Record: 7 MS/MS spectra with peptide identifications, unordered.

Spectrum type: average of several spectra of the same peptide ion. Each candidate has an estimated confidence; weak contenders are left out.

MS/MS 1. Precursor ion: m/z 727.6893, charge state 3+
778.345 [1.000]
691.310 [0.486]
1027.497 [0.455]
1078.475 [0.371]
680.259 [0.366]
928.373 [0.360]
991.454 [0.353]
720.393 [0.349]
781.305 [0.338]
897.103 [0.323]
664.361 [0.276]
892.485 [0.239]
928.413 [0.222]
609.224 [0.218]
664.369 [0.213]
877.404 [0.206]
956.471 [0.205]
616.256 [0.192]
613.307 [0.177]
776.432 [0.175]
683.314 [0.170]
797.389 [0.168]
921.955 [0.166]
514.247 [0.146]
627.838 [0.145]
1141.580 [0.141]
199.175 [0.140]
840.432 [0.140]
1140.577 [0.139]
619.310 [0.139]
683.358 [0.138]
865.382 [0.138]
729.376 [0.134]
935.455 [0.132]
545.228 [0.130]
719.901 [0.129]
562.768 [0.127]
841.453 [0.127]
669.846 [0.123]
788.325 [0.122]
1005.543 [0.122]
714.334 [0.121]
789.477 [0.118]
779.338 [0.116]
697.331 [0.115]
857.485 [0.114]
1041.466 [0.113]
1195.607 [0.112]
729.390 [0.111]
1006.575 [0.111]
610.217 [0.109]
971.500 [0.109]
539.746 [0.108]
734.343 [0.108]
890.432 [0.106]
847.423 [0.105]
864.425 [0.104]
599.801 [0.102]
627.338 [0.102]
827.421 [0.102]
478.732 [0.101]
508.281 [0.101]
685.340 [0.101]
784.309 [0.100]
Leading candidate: VPYAPEGLEAIIFTADGDM(ox)R
Confidence: strong
Bond coverage: 9 of 19
Fragment annotation: 545.23 y5-CH4SO | 609.22 y5 | 610.22 y5 M+1 | 616.26 y6-CH4SO | 680.26 y6 | 714.33 b7 | 734.34 y13++ | 781.31 y7 | 827.42 b8 | 928.37 y8 | 956.47 b9 | 1027.50 b10 | 1041.47 y9 | 1140.58 b11 | 1141.58 b11 M+1

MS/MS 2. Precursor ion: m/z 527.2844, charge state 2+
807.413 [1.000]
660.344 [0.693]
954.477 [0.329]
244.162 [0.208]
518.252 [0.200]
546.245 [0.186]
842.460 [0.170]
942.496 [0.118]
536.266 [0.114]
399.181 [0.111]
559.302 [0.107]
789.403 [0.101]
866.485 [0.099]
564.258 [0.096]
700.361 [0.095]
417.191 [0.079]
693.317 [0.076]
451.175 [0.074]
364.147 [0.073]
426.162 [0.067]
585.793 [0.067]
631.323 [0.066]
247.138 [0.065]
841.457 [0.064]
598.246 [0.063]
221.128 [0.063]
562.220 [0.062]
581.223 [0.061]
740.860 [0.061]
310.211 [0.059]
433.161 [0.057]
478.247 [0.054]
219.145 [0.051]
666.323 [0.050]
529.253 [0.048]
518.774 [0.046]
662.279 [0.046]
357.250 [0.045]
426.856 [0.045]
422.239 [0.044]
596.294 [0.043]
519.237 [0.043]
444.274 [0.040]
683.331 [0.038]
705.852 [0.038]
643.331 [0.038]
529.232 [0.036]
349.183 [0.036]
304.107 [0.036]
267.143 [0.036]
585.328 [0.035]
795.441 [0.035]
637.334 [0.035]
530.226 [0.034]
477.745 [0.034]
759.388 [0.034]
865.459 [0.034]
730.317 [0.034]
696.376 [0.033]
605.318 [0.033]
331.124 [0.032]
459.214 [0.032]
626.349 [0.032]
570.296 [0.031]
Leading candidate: VFFTDSIPK
Confidence: very strong
Bond coverage: 7 of 8
Fragment annotation: 219.15 a2 | 244.16 y2 | 247.14 b2 | 304.11 internal TDS | 357.25 y3 | 364.15 internal FTD | 417.19 internal TDSI | 444.27 y4 | 451.18 internal FTDS | 477.75 y8++ | 518.77 prec-NH3++ | 559.30 y5 | 643.33 y6-NH3 | 660.34 y6 | 789.40 y7-H2O | 807.41 y7 | 954.48 y8

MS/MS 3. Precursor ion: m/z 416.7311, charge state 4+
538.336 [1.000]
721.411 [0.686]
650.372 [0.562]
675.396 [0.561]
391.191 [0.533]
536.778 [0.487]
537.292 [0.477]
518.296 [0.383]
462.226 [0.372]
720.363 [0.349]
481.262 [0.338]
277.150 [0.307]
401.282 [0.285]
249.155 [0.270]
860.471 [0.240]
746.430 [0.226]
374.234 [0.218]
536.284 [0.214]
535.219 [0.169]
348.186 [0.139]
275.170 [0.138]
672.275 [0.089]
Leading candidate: YLNAIQTNAHHLLR
Confidence: very strong
Bond coverage: 9 of 13
Fragment annotation: 249.16 a2 | 277.15 b2 | 391.19 b3 | 401.28 y3 | 462.23 b4 | 481.26 y8++ | 536.28 y9-H2O++ | 536.78 y9-NH3++ | 538.34 y4 | 675.40 y5 | 746.43 y6 | 860.47 y7

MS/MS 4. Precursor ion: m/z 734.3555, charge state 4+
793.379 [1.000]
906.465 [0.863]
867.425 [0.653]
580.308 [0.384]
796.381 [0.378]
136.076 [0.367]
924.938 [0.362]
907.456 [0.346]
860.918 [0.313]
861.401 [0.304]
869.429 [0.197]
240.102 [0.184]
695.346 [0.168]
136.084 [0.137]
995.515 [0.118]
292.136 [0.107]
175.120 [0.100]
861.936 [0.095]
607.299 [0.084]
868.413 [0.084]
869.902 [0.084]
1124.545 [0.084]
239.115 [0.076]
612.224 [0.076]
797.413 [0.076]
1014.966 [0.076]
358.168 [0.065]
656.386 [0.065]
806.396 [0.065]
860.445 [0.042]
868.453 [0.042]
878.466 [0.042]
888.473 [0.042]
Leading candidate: YSKDIGEIYQQEQDLEKATDYLER
Confidence: strong
Bond coverage: 11 of 23
Fragment annotation: 136.08 imm(Y) | 175.12 y1 | 358.17 internal DLE | 580.31 y4 | 607.30 b5 | 695.35 y5 | 793.38 b7 | 796.38 y6 | 860.45 y14-H2O++ | 860.92 y14-NH3++ | 867.43 y7 | 869.43 y14++ | 878.47 a8 | 888.47 b8-H2O | 906.47 b8 | 907.46 b8 M+1 | 924.94 y15-NH3++ | 995.52 y8 | 1014.97 y16++ | 1124.55 y9

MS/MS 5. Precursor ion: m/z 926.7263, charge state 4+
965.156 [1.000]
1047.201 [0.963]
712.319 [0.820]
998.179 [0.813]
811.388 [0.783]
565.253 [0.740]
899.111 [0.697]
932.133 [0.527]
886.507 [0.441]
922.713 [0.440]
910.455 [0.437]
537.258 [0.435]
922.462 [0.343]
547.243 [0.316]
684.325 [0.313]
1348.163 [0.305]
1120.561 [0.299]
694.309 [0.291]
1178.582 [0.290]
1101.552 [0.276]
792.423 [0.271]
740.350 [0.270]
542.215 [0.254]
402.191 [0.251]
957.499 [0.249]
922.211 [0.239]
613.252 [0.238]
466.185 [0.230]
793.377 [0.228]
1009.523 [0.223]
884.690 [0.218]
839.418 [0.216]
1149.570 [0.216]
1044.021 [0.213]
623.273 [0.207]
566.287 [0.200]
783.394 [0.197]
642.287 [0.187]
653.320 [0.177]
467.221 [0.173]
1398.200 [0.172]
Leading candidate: VASSGYFVVVPDLFHGDPYAPENVEKPFPVWIK
Confidence: strong
Bond coverage: 11 of 32
Fragment annotation: 402.19 b5 | 467.22 internal GYFV | 537.26 a6 | 547.24 b6-H2O | 565.25 b6 | 684.33 a7 | 694.31 b7-H2O | 712.32 b7 | 783.39 a8 | 793.38 b8-H2O | 811.39 b8 | 886.51 y7 | 899.11 y23+++ | 910.46 b9 | 922.21 prec-H2O++++ | 922.46 prec-NH3++++ | 922.71 prec-NH3++++ M+1 | 932.13 y24+++ | 957.50 y16++ | 965.16 y25+++ | 998.18 y26+++ | 1009.52 b10 | 1047.20 y27+++ | 1101.55 y28+++ | 1120.56 y29+++ | 1149.57 y30+++ | 1178.58 y31+++ | 1348.16 y23++

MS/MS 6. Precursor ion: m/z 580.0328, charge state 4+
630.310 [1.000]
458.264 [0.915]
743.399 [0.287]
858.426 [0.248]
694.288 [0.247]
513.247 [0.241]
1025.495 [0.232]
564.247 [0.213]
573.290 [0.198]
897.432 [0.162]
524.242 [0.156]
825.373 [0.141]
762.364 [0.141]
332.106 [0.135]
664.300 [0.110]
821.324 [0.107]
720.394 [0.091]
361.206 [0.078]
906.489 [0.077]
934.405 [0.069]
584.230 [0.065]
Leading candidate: TVEGHPYLQFASEDIGDPSVR
Confidence: strong
Bond coverage: 9 of 20
Fragment annotation: 332.11 internal SED | 361.21 y3 | 458.26 y4 | 513.25 b9++ | 524.24 b5 | 564.25 y11-H2O++ | 573.29 y5 | 630.31 y6 | 743.40 y7 | 858.43 y8 | 897.43 b8 | 1025.50 b9

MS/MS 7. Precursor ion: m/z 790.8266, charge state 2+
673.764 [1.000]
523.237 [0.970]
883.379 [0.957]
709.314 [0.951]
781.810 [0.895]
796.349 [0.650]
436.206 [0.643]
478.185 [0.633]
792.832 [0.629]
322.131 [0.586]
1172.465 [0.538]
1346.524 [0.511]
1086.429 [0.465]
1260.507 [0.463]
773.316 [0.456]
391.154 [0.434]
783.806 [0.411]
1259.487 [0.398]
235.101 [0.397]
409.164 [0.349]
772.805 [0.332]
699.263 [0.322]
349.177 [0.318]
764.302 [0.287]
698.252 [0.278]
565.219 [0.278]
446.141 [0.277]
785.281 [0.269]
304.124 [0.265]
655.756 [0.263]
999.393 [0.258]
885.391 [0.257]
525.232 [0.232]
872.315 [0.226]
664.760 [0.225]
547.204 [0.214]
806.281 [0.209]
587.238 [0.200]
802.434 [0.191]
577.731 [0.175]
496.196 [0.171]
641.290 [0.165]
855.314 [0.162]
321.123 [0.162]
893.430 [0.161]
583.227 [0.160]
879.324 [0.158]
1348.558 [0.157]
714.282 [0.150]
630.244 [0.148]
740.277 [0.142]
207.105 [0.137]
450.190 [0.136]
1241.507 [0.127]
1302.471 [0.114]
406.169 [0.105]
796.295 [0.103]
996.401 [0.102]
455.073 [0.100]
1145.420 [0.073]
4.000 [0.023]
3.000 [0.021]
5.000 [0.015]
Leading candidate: YASSSSDSSWSSSSR
Confidence: very strong
Bond coverage: 11 of 14
Fragment annotation: 235.10 b2 | 304.12 b3-H2O | 322.13 b3 | 349.18 y3 | 391.15 b4-H2O | 409.16 b4 | 436.21 y4 | 478.19 b5-H2O | 496.20 b5 | 523.24 y5 | 565.22 b6-H2O | 577.73 y11-H2O++ | 583.23 b6 | 630.24 y12++ | 664.76 y13-H2O++ | 673.76 y13++ | 698.25 b7 | 709.31 y6 | 781.81 prec-H2O++ | 785.28 b8 | 796.35 y7 | 872.32 b9 | 883.38 y8 | 1145.42 b11 | 1172.47 y11 | 1259.49 y12 | 1260.51 y12 M+1 | 1346.52 y13

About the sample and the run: Species of origin: Zea mays. Peptide fragmentation: CID.